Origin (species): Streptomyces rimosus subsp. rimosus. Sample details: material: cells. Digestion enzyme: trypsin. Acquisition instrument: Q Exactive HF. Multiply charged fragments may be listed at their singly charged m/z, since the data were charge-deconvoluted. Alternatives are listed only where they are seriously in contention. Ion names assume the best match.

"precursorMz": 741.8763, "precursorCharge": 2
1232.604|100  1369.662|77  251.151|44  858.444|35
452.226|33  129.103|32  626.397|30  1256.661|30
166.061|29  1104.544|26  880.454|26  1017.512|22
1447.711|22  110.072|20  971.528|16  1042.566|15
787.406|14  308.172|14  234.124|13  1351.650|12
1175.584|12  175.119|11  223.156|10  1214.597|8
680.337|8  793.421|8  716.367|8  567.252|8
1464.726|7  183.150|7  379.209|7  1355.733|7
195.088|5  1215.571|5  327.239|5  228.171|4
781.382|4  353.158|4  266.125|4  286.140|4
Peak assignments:
110.07 imm H
175.12 y1+
195.09 HG internal
223.16 a2+
251.15 b2+
266.13 HGA internal
308.17 b3+
353.16 HGAS internal
379.21 b4+
452.23 y3+
567.25 y4+
680.34 y5+
793.42 y6+
880.45 y7+
1017.51 y8+
1104.54 y9+
1175.58 y10+
1214.60 y11-H2O+
1215.57 y11-NH3+
1232.60 y11+
1351.65 y12-H2O+
1369.66 y12+
Interpretation: IHGASHSLLDYNR
Est. probability: 0.99
Competing matches: none found
Modified residues: none
Calculated mass: 1481.7375 Da
Intensity explained: 62%
Source protein: Aspartyl/glutamyl-tRNA(Asn/Gln) amidotransferase subunit B (gatB, A0ABY3YYM5)
Species: Streptomyces rimosus